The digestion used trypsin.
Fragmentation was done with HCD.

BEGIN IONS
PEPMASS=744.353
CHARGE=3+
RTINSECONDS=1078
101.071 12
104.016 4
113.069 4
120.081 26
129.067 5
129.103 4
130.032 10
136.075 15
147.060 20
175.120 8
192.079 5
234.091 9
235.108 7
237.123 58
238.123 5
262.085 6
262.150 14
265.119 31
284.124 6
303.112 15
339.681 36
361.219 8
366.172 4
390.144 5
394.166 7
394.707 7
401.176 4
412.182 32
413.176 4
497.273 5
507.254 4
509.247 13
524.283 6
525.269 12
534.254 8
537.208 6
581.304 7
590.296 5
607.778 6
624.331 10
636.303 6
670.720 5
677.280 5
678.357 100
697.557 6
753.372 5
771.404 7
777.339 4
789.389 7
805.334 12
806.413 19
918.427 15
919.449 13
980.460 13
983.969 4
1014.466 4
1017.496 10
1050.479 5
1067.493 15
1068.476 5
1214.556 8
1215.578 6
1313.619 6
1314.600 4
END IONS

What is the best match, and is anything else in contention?
TYEPGEQIVFSC[Propionamide]QPGYVSR (prob. 0.90)

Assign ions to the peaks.
101.07: Imm-Q
120.08: Imm-F
136.08: Imm-Y
175.12: y1
234.09: SC[Propionamide]-CO internal
235.11: FS internal
237.12: a2
262.09: SC[Propionamide] internal
262.15: y2
265.12: b2
284.12: EPG internal
303.11: C[Propionamide]Q internal
339.68: y6(2+)
361.22: y3
366.17: a3
390.14: SC[Propionamide]Q internal
394.17: b3
394.71: y7-H2O(2+)
412.18: PGEQ internal
507.25: y4-NH3
524.28: y4
525.27: PGEQI internal
534.25: y9(2+)
537.21: FSC[Propionamide]Q internal
581.30: y5
607.78: y10(2+)
624.33: PGEQIV internal
677.28: b6
678.36: y6
777.34: a7
789.39: y7-NH3
805.33: b7
806.41: y7
918.43: b8
919.45: y16(2+)
980.46: y8
983.97: y17(2+)
1017.50: b9
1050.48: y9-NH3
1067.49: y9
1214.56: y10
1313.62: y11